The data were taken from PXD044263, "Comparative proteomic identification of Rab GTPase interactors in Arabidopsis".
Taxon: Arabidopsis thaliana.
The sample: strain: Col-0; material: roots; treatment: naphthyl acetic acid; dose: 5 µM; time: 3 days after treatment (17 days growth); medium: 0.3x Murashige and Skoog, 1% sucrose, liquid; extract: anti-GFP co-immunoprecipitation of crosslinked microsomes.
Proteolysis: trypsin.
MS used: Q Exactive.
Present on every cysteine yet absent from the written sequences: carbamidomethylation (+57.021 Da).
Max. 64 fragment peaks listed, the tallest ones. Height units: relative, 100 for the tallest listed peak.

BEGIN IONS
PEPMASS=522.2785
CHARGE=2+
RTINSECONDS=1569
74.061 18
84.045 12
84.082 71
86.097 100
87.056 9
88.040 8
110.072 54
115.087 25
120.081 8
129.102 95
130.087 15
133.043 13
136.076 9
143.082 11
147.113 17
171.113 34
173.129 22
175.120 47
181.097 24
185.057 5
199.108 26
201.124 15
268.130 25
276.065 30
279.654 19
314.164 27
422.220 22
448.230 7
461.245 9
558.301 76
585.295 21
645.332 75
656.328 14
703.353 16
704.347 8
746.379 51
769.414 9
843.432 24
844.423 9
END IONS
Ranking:
1) LSPTSPSGAAR	secure
Modified residues: none
Elemental formula: C43H74N14O16
Precursor mass error: +1.7 ppm
Bond coverage: 6 of 10
Observed mass: 1042.542 Da
Fragment assignments: {"74.061": "immonium T", "86.097": "immonium L/I", "115.087": "int AA-CO", "143.082": "int AA", "171.113": "int PT-CO", "173.129": "a2", "175.120": "y1", "181.097": "int PT-H2O", "199.108": "int PT", "201.124": "b2", "279.654": "y6 2+", "314.164": "y7-H2O 2+", "422.220": "y9 2+", "461.245": "y5", "558.301": "y6", "645.332": "y7", "746.379": "y8", "843.432": "y9"}